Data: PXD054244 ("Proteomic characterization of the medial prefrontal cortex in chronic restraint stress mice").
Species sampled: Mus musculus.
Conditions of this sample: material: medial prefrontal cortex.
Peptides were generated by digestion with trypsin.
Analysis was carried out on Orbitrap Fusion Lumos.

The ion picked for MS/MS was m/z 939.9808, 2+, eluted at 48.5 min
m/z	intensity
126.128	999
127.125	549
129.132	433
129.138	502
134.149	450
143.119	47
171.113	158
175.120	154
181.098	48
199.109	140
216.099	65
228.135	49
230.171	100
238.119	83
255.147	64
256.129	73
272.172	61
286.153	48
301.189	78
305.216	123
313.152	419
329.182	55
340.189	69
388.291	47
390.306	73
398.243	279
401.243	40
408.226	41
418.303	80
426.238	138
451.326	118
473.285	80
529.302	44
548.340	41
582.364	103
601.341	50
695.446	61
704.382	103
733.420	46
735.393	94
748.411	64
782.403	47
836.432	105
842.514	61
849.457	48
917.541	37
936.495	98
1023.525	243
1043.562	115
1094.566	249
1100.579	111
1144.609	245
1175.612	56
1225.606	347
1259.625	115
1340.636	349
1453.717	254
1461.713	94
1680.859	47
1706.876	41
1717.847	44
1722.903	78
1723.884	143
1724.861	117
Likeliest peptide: PTGGIIDMASSTFQGIQR
Match confidence: secure, 99%
Alternatives: nothing close
Mods: none; Precursor mass error: +8.8 ppm; Matched intensity: 38%; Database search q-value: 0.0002; Organism: Mus musculus; Observed mass: 1877.947 Da
Fragment ions:
171.113,a2+
175.120,y1+
181.098,b2-H2O+
199.109,b2+
216.099,int(TGG)
228.135,a3+
238.119,b3-H2O+
256.129,b3+
286.153,y2-NH3+
313.152,b4+
329.182,int(TGGI)
398.243,a5+
408.226,b5-H2O+
426.238,b5+
473.285,y4+
601.341,y5+
748.411,y6+
849.457,y7+
936.495,y8+
1023.525,y9+
1094.566,y10+
1225.606,y11+
1340.636,y12+
1453.717,y13+
1680.859,y16+